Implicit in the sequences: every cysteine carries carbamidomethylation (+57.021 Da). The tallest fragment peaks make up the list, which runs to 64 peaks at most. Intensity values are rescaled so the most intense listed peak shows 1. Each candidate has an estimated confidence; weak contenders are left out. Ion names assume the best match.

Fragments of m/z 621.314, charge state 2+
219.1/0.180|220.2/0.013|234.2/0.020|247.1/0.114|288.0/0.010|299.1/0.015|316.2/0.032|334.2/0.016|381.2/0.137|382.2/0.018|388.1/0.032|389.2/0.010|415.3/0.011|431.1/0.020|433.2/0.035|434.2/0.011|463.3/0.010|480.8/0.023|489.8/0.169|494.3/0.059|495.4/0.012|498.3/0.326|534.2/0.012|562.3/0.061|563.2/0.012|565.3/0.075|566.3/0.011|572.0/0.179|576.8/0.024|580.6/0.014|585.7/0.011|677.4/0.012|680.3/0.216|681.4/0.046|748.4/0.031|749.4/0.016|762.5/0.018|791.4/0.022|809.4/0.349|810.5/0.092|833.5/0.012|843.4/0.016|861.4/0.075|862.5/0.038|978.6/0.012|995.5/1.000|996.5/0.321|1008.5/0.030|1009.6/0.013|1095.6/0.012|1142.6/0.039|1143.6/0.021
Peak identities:
y3 +FSK: 381.2
y4 +I: 494.3
y5 +A: 565.3
y6 +D: 680.3
y7 +E: 809.4
y8 +W: 995.5
y8++: 498.3
y9 +F: 1142.6
y9++: 572.0
b2 +VF: 247.1
b3 +W: 433.2
b4 +E: 562.3
b6 +DA: 748.4
b7 +I: 861.4
b8 +F: 1008.5
y7-H2O: 791.4
a2: 219.1
y3 isotope: 382.2
b3 isotope: 434.2
y4 isotope: 495.4
b4 isotope: 563.2
y5 isotope: 566.3
y6 isotope: 681.4
b6 isotope: 749.4
y7 isotope: 810.5
b7 isotope: 862.5
y8 isotope: 996.5
b8 isotope: 1009.6
y9 isotope: 1143.6
Sequence: VFWEDAIFSK
P(correct): 0.50
Not ruled out: VFWEDALFSK (0.50)
Neutral mass: 1240.613 Da

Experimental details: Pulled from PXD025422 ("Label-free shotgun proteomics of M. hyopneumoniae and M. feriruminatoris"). The study covers Mesomycoplasma hyopneumoniae 232 and Mycoplasma feriruminatoris. Protease: trypsin. Which instrument and fragmentation? LTQ Orbitrap Velos and CID. Fragment m/z values are accurate only to about 0.5.